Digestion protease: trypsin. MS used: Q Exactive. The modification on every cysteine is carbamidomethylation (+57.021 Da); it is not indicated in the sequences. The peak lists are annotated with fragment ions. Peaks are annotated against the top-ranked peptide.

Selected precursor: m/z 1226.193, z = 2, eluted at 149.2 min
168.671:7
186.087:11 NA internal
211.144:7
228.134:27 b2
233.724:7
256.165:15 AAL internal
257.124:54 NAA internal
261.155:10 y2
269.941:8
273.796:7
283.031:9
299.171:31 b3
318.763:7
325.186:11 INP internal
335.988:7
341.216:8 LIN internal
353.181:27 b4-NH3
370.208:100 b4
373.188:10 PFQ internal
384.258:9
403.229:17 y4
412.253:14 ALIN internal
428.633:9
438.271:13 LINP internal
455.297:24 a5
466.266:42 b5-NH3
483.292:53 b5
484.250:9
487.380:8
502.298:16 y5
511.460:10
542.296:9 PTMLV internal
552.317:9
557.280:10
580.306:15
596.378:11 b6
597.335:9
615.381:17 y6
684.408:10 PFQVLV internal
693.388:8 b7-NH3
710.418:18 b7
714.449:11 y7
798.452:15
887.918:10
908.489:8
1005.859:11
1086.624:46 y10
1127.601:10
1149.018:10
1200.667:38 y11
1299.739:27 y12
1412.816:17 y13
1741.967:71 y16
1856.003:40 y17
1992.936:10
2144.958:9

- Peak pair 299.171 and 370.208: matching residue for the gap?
  Gap of 71.037 observed, consistent with residue mass 71.037 for alanine (A).

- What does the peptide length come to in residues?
  It has 23 residues.

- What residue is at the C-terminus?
  K, lysine.

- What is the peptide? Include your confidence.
  INAALINPTMLVNPFQVLVAANK (very strong, 99%)

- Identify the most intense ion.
  The signal at m/z 370.208 is annotated b4: the first 4 residues (INAA), charge 1+.